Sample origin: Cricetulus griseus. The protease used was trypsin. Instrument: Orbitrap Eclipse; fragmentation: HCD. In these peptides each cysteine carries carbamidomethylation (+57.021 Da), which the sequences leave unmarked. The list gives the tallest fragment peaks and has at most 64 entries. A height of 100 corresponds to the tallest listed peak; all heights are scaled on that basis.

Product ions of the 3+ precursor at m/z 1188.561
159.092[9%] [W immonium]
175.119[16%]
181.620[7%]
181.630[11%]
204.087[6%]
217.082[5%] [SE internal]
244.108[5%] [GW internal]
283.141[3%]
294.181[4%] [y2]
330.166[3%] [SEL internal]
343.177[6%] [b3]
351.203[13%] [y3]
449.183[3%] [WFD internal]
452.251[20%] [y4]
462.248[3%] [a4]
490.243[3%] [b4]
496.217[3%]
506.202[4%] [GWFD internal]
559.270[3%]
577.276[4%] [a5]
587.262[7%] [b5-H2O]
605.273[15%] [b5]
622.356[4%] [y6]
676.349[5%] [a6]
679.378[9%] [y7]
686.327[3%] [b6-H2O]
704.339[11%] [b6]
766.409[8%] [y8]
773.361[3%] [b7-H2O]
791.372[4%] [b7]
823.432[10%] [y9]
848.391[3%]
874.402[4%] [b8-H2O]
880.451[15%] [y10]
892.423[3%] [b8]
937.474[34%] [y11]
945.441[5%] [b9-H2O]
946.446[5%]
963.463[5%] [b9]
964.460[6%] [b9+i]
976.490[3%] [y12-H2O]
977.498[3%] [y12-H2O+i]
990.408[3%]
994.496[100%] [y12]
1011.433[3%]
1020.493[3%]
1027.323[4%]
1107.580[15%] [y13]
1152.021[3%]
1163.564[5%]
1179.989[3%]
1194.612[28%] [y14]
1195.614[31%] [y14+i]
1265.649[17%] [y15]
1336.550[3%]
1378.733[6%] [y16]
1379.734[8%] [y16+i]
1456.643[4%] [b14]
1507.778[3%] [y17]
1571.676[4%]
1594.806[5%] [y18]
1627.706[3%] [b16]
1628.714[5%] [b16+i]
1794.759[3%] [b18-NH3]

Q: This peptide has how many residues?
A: It contains 38 residues.

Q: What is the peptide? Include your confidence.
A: VGWFDVSTAGSSFDNGPSSASELASLGGGGSGGLTGFK (high, 99%)

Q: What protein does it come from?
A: Regulation of nuclear pre-mRNA domain-containing protein 2 (A0A8C2MSB4), residues 1143 to 1180 (not unique: other genes encoding it, 3).